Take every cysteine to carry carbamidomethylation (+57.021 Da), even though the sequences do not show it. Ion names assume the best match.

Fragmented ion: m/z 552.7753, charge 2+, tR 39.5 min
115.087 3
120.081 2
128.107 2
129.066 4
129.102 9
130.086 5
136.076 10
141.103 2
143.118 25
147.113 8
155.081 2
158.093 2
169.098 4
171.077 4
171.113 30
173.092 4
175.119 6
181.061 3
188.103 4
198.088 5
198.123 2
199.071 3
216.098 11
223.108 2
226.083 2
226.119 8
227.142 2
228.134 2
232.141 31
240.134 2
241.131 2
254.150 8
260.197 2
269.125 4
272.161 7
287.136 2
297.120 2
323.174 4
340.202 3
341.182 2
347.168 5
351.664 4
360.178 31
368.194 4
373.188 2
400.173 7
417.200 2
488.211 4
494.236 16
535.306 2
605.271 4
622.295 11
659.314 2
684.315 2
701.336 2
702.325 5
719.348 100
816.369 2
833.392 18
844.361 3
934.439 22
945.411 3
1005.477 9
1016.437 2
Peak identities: 120.081: imm F, 143.118: a2, 155.081: internal AT-H2O, 158.093: y1-NH3, 171.113: b2, 173.092: internal AT, 175.119: y1, 188.103: internal TN-CO, 198.088: internal TN-H2O, 198.123: internal PQ-CO, 216.098: internal TN, 226.119: internal PQ, 232.141: y2, 254.150: b3-H2O, 269.125: internal ATN-H2O, 272.161: b3, 287.136: internal ATN, 347.168: y3, 351.664: y6-NH3^2+, 360.178: y6^2+, 368.194: b4-H2O, 373.188: internal PQF, 417.200: y7^2+, 488.211: internal PQFD, 494.236: y4, 605.271: y5-NH3, 622.295: y5, 701.336: y6-H2O, 702.325: y6-NH3, 719.348: y6, 816.369: y7-NH3, 833.392: y7, 934.439: y8, 1005.477: y9
ID: VATNPQFDGR
Estimated probability: 0.99
Other contenders: none close
PTMs: none
Theoretical neutral mass: 1103.5360 Da
Precursor error: +0.1 ppm
Backbone bonds with an ion: 9 of 9
Observed mass: 1103.536 Da
Residues whose order the peaks leave open: none

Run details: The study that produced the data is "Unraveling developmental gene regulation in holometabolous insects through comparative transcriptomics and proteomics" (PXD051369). The material is from Bombyx mori. Sample conditions: material: whole animal; time: egg, freshly laid (white); stage: egg. The digestion used trypsin. Note that the data were acquired on Orbitrap Exploris 480 with HCD fragmentation.